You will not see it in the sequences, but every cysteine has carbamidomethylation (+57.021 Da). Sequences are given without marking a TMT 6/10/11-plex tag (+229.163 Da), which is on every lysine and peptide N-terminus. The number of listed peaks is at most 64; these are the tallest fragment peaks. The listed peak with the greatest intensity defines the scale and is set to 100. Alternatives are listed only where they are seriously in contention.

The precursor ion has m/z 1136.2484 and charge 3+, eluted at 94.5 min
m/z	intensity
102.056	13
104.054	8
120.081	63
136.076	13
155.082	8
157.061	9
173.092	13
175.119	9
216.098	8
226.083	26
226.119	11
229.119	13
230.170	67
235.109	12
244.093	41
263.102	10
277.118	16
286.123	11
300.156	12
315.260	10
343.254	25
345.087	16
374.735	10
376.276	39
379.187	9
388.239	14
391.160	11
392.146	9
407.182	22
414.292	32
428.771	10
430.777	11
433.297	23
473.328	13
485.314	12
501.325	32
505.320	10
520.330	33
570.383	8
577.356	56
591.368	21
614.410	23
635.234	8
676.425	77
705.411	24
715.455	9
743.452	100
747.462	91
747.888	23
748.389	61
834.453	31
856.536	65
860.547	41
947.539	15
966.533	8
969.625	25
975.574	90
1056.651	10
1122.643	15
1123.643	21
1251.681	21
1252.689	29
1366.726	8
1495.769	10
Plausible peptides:
1. SAILEILSSTVEDSGQYNCYIENASGK - very strong, 99%
Elemental formula: C141[13C]8H238N34[15N]2O52S; Theoretical neutral mass: 3405.7016 Da; Explained intensity: 36%; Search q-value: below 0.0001; Protein: Titin (Ttn, A2ASS6); Residues: 8810-8836; Residues whose order the peaks leave open: S1-A2, S9-Y20
Marked peaks:
ion	m/z
b5+	743.45
intact tag	230.17
b6+	856.54
y1+	376.28
y3+	520.33
b3+	501.33
y6+	834.45
b7+	969.63
y5+	705.41
y2+	433.30
b4+	614.41
y4+	591.37
y7+	947.54
b2+	388.24
immonium Y	136.08
a3+	473.33
immonium E	102.06
b8+	1056.65
a5+	715.46
internal-ASG	216.10

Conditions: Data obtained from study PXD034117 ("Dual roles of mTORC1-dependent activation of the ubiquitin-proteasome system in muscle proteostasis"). The analysed material came from Mus musculus. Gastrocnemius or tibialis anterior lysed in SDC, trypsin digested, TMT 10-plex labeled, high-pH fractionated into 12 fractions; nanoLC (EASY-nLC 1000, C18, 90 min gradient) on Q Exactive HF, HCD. Recorded for this sample: material: skeletal muscle. Proteins were cut into peptides with trypsin. Run on Q Exactive HF.